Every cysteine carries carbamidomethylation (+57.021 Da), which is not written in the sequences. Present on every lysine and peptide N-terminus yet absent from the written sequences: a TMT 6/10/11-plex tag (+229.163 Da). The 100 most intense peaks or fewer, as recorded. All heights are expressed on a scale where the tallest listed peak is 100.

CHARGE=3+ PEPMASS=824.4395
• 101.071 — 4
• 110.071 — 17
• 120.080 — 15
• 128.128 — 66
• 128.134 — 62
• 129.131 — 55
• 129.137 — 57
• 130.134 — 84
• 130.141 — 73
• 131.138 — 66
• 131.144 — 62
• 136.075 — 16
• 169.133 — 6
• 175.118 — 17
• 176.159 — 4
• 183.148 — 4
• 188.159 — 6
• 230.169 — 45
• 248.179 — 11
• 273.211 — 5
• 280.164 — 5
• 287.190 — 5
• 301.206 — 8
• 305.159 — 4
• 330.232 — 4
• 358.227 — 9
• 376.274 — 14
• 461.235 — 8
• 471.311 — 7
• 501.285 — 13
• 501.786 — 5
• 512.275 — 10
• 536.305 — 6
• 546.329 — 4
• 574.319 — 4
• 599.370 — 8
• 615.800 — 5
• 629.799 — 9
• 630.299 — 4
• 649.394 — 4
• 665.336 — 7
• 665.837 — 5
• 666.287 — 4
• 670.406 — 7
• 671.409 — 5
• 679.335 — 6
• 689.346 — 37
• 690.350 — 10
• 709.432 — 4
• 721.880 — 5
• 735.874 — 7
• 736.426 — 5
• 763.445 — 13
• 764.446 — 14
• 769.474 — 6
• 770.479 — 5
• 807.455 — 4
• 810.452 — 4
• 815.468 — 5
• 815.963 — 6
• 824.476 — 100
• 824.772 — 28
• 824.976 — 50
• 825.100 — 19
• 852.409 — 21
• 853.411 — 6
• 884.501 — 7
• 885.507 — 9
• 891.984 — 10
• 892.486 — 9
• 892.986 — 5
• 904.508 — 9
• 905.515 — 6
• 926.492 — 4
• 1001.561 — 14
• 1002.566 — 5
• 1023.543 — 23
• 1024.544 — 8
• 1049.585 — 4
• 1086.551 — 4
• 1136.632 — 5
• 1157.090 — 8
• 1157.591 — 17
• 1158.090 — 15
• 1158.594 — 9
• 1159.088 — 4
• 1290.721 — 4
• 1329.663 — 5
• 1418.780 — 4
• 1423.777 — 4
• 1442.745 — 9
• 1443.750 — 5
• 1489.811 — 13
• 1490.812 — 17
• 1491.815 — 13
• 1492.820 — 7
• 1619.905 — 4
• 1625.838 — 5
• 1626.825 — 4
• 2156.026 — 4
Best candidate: no peptide assigned
Measured neutral mass: 2470.297 Da

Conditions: The origin of the sample is Homo sapiens. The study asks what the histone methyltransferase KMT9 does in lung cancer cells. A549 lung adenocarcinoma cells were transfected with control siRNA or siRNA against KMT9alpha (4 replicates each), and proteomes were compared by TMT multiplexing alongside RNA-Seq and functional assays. Conditions of this sample: strain: A549; material: cells; time: 3 days after transfection; medium: DMEM with 10% fetal calf serum; mixed conditions: siControl and siKMT9alpha knock-down, 4 replicates each. Protease: trypsin. For these measurements the instrument was Q Exactive and fragmentation was done by HCD.